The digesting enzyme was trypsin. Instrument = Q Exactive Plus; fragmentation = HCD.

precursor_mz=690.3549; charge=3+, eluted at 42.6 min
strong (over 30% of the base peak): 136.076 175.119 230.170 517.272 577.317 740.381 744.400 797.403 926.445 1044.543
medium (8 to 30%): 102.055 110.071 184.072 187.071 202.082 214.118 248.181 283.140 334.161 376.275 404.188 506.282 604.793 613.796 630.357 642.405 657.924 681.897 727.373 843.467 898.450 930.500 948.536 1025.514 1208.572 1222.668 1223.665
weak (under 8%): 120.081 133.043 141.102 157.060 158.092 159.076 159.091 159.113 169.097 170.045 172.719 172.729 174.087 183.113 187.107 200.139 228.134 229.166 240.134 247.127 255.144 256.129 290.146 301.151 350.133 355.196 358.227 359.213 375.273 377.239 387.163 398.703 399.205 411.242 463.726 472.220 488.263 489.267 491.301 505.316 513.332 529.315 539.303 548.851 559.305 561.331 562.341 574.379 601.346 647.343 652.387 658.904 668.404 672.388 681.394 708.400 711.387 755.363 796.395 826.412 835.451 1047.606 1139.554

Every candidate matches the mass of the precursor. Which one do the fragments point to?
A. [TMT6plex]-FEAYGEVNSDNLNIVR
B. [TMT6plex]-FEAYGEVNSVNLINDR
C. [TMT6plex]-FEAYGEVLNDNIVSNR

B
Ion matches (b and y): 12 for A, 17 for B and 9 for C.

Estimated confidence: near certain, 99%
Explained peaks: 175.12 -> y_1+, 290.15 -> y_2+, 404.19 -> y_3+, 517.27 -> y_4+, 630.36 -> y_5+, 744.40 -> y_6+, 843.47 -> y_7+, 930.50 -> y_8+, 1044.54 -> y_9+, 377.24 -> b_1+, 506.28 -> b_2+, 577.32 -> b_3+, 740.38 -> b_4+, 797.40 -> b_5+, 926.45 -> b_6+, 1025.51 -> b_7+, 1139.55 -> b_8+, 158.09 -> y_1-NH3+, 387.16 -> y_3-NH3+, 727.37 -> y_6-NH3+, 559.31 -> b_3-H2O+, 1208.57 -> b_9-H2O+, 898.45 -> a_6+, 159.08 -> int GE-CO, 159.11 -> int SV-CO, 169.10 -> int SV-H2O, 174.09 -> int NS-CO, 184.07 -> int NS-H2O, 187.07 -> int GE, 187.11 -> int SV, 200.14 -> int NL-CO, 202.08 -> int NS, 214.12 -> int VN, 228.13 -> int NL, 283.14 -> int VNS-H2O, 301.15 -> int VNS, 350.13 -> int YGE, 102.06 -> immonium E, 120.08 -> immonium F, 136.08 -> immonium Y, 230.17 -> intact tag